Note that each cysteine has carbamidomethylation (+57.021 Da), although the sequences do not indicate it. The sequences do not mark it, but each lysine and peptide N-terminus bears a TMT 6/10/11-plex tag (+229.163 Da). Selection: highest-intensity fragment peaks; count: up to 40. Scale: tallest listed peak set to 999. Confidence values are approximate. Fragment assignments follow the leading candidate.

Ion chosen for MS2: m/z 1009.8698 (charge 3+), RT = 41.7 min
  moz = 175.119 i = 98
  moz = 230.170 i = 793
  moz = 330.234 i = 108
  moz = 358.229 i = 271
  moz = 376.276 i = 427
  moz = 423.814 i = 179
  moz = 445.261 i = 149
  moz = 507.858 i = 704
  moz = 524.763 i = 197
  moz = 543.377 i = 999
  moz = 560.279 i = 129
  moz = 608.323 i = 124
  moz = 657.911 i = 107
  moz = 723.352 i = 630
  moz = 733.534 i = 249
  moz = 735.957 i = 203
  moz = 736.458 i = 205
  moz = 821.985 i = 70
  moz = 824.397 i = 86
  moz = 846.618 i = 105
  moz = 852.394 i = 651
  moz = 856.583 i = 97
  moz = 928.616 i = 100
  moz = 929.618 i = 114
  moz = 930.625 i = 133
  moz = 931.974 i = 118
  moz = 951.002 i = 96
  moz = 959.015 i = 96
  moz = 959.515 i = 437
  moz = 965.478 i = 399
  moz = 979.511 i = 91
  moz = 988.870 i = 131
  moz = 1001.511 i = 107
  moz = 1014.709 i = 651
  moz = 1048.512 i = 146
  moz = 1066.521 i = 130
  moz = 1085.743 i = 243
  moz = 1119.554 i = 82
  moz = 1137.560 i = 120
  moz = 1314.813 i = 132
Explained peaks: y1 +K = 376.276, y2 +K = 733.534, y3 +L = 846.618, y3 2+ = 423.814, y5 +PA = 1014.709, y5 2+ = 507.858, y6 +A = 1085.743, y6 2+ = 543.377, y8 +ND = 1314.813, y8 2+ = 657.911, y10 2+ +GV = 735.957, y12 2+ +GD = 821.985, b1 +Q = 358.229, b2 +S = 445.261, b3 +Y = 608.323, b4 +D = 723.352, b5 +E = 852.394, b6 +I = 965.478, b7 +T = 1066.521, b8 +A = 1137.560, b7-H2O = 1048.512, b8-H2O = 1119.554, a1 = 330.234, a5 = 824.397, tag ion = 230.170, y10 2+ iso1 = 736.458
Peptide: QSYDEITAM(ox)TGDGVNDAPALKK, probability 99%
Elemental formula: C122[13C]12H218N29[15N]3O44S
Calculated mass: 3026.5839 Da
Precursor error: +1.2 ppm
Intensity explained: 80%
Cleavages seen: 16 of 21
Protein: Sarcoplasmic/endoplasmic reticulum calcium ATPase 1 (Atp2a1, Q8R429)
Measured neutral mass: 3026.588 Da
Residues whose order the peaks leave open: M9-T10, G11-D12, G13-V14, N15-D16, P18-A19

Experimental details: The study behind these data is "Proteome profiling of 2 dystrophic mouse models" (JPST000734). The biological material was derived from Mus musculus. Sample details: strain: C57BL/6 background; material: tibialis anterior muscle; health: mixed: healthy and Duchenne muscular dystrophy models; time: 80 weeks of age; multiplexed genotypes: wild type, mdx, mdx52 (3 mice each); fraction: IEF fraction 31. For digestion, trypsin was used. Which instrument and fragmentation? Q Exactive and HCD.